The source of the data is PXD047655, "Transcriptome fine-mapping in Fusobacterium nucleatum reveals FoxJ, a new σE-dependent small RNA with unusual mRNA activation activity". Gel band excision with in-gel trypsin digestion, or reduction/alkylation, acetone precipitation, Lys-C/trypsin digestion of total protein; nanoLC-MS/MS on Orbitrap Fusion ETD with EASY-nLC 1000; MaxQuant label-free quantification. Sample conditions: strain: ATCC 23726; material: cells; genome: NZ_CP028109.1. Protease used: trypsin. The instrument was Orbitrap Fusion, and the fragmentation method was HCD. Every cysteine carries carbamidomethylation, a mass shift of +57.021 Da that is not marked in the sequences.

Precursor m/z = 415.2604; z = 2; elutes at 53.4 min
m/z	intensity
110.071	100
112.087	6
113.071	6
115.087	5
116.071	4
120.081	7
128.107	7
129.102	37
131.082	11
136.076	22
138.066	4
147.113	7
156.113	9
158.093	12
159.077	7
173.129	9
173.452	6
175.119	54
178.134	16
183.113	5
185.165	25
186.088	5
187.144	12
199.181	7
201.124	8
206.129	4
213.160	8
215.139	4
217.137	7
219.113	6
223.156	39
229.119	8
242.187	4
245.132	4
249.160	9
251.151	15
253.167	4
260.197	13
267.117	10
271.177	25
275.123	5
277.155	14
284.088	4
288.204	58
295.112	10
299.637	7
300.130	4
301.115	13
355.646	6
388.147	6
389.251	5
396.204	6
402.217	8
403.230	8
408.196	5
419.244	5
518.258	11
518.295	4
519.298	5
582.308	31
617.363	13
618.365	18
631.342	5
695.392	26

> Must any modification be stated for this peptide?
No, nothing to report.

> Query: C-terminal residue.
Arginine (R).

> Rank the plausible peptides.
VIVETIR (confidence 98%)

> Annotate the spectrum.
175.119: y1 | 288.204: y2 | 389.251: y3 | 518.295: y4 | 617.363: y5 | 213.160: b2 | 158.093: y1-NH3 | 271.177: y2-NH3 | 185.165: a2 | 112.087: imm(R-NH3)

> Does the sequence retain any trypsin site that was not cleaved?
No missed sites.